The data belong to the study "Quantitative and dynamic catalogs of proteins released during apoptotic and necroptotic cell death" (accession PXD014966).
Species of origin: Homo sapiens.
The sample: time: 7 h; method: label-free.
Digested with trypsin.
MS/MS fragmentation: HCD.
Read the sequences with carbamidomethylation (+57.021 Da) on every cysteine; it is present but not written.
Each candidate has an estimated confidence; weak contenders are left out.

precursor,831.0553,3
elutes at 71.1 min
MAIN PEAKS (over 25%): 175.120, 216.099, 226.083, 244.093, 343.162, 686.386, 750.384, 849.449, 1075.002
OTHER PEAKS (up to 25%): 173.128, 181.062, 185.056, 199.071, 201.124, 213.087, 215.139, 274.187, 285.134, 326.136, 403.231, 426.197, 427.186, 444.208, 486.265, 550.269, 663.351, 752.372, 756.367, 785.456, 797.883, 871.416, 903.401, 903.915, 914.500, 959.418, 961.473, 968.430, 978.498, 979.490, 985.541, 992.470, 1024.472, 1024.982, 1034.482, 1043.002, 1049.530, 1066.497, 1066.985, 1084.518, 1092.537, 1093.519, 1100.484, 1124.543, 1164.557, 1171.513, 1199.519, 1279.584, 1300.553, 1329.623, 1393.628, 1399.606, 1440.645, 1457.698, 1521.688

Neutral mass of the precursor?
2490.144 Da, i.e. (m/z − 1.00728) × 3.

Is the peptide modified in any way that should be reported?
Yes. What should be reported: oxidation on M18.

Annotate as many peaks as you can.
ion	m/z
y1	175.120
y2	274.187
y3	403.231
y4	550.269
y5	663.351
y6	750.384
y7	849.449
y8	978.498
y9	1049.530
y10	1164.557
y11	1279.584
y12	1393.628
y13	1521.688
y15++	903.401
y17++	1024.472
y18++	1075.002
y19++	1124.543
b2	244.093
b3	343.162
b4	444.208
y4-CH4SO	486.265
y6-CH4SO	686.386
y7-CH4SO	785.456
y8-CH4SO	914.500
y8-NH3	961.473
y12-CH4SO	1329.623
y13-CH4SO	1457.698
y15-CH4SO++	871.416
y16-NH3++	959.418
y17-CH4SO++	992.470
y18-CH4SO++	1043.002
y18-NH3++	1066.497
y19-CH4SO++	1092.537
b2-H2O	226.083
b3-NH3	326.136
b4-H2O	426.197
b4-NH3	427.186
b19-H2O++	1100.484
a2	216.099
VT-CO internal	173.128
VT internal	201.124
TL internal	215.139
FH internal	285.134
y17++ M+1	1024.982

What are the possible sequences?
NEVTLEFHQNDDAEVSLM(ox)EVR
Estimated probability: 0.99